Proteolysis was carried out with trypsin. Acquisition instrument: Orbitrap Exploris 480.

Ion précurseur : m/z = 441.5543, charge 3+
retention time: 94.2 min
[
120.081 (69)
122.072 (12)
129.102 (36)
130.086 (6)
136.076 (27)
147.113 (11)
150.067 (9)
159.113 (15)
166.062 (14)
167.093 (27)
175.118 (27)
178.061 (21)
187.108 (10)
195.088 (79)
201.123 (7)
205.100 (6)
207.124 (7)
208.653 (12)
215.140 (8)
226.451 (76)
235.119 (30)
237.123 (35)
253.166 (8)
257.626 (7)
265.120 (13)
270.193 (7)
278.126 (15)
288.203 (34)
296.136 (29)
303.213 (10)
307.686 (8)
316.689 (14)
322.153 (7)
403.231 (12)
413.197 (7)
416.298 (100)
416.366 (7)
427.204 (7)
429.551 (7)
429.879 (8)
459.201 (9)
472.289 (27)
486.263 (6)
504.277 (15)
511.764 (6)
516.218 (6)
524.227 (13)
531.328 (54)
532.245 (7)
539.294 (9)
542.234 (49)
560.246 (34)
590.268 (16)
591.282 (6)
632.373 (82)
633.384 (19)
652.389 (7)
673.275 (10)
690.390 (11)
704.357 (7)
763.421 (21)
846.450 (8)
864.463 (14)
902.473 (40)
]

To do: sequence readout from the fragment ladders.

The 3+ precursor ion, m/z 441.5543, has neutral mass 1321.641 Da.

y-ion series, C-terminus onward, starting at 19.018 (water plus a proton):
y1 147.113: +128.095 = K
y2 303.213: +156.100 = R
y3 416.298: +113.085 = L/I
y4 531.328: +115.030 = D
y5 632.373: +101.045 = T
y6 763.421: +131.048 = M
y7 864.463: +101.042 = T
Difference between MH+ and the last y ion: 458.19 = an unassigned stretch

Reading the b ions from the N-terminus, with a proton (1.007) as the start:
b2 195.088: +194.081 = a gap that may be G + H (this step gives no order)
b3 296.136: +101.048 = T
b4 459.201: +163.065 = Y
b5 560.246: +101.045 = T

What the steps support is <194.081>TYTMTDLRK; they leave the rest open. Any L could be I.

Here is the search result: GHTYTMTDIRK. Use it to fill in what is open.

GH accounts for the 194.081 gap (calc. 194.080).
Its calculated mass is 1321.645 Da, and the precursor gives 1321.641.

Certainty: confident
Fragment assignments: 147.113: y1, 303.213: y2, 416.298: y3, 208.653: y3^2+, 531.328: y4, 632.373: y5, 316.689: y5^2+, 763.421: y6, 864.463: y7, 195.088: b2, 296.136: b3, 459.201: b4, 560.246: b5, 129.102: y1-H2O, 130.086: y1-NH3, 307.686: y5-H2O^2+, 846.450: y7-H2O, 278.126: b3-H2O, 542.234: b5-H2O, 673.275: b6-H2O, 167.093: a2, 237.123: internal TY-CO, 265.120: internal TY, 270.193: internal IR, 136.076: imm(Y)